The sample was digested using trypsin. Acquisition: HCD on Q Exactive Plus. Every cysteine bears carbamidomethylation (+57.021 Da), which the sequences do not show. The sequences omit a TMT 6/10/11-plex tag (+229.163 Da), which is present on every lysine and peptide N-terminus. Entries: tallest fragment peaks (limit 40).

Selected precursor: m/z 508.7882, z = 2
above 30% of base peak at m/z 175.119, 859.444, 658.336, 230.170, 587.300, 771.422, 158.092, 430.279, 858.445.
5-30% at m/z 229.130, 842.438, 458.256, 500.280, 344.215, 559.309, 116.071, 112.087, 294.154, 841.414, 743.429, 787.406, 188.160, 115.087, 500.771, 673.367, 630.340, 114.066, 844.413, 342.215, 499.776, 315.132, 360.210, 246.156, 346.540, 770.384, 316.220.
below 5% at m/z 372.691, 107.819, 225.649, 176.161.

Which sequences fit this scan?
NNEALAR
ID confidence: confident

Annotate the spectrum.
[(112.087, "imm R-NH3"), (158.092, "y1-NH3"), (175.119, "y1"), (229.130, "y2-NH3"), (230.170, "cleaved tag"), (246.156, "y2"), (315.132, "int NEA"), (316.220, "a1"), (342.215, "y3-NH3"), (344.215, "b1"), (430.279, "y4"), (458.256, "b2"), (500.280, "precursor-NH3²⁺"), (587.300, "b3"), (630.340, "a4"), (658.336, "b4"), (673.367, "y6"), (743.429, "a5"), (771.422, "b5")]

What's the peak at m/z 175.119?
m/z 175.119 is identified as y1, representing the last residue (R), charge 1+.

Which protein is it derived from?
Integrin alpha-V (ITGAV, P26008), residues 675 to 681.